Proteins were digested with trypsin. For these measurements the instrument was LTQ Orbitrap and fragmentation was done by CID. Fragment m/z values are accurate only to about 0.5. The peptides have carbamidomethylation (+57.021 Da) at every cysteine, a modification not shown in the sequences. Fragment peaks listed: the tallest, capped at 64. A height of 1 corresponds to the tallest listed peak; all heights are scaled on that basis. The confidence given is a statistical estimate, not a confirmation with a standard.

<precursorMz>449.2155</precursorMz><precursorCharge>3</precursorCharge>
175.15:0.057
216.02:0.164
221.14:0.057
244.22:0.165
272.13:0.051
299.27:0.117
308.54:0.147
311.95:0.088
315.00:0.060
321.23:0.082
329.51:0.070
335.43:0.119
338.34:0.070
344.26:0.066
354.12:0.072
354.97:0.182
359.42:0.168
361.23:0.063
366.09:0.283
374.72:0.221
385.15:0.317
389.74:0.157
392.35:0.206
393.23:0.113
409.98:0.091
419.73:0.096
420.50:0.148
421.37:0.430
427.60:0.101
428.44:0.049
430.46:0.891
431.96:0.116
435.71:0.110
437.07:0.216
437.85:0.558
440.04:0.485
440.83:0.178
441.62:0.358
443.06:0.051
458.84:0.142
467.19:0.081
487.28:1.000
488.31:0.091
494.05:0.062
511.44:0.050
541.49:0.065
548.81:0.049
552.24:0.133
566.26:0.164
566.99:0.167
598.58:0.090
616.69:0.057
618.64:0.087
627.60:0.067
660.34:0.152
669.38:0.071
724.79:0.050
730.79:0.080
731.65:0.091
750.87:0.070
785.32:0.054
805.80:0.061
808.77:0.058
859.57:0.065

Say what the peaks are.
175.15 is y1; 216.02 is y4²⁺; 244.22 is y2-H2O or y5²⁺; 308.54 is y6²⁺; 359.42 is b3; 430.46 is y4 or b8²⁺; 458.84 is b9²⁺; 487.28 is y5; 660.34 is b6; 859.57 is b8

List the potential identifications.
RAMEGDAQGPASR (confident)